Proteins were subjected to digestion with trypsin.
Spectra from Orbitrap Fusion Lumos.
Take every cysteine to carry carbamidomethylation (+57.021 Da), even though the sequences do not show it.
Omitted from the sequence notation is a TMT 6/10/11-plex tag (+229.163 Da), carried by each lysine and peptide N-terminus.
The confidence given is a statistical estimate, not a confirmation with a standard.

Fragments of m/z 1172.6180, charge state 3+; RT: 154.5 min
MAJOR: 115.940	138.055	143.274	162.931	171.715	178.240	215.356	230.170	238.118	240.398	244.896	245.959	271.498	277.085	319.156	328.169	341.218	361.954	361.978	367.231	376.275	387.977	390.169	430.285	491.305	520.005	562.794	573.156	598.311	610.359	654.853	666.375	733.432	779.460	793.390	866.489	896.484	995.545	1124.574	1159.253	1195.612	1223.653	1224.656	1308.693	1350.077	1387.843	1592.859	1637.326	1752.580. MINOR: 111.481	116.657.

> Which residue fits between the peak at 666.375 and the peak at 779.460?
The match is leucine or isoleucine (L/I): gap 113.085, residue mass 113.084.

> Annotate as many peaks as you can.
376.275,y(1)
491.305,y(2)
733.432,y(4)
896.484,y(5)
1223.653,y(8)
367.231,b(1)
666.375,b(4)
779.460,b(5)
866.489,b(6)
995.545,b(7)
1124.574,b(8)
562.794,b(8) 2+
1195.612,b(9)
598.311,b(9) 2+
1308.693,b(10)
654.853,b(10) 2+
277.085,internal M[Oxidation]E
328.169,internal PMV
341.218,internal LNL
390.169,internal IM[Oxidation]E
230.170,cleaved tag
1224.656,y(8) 13C

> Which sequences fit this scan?
HLEGLSEEAIM[Oxidation]ELNLPTGIPMVYELDK 0.98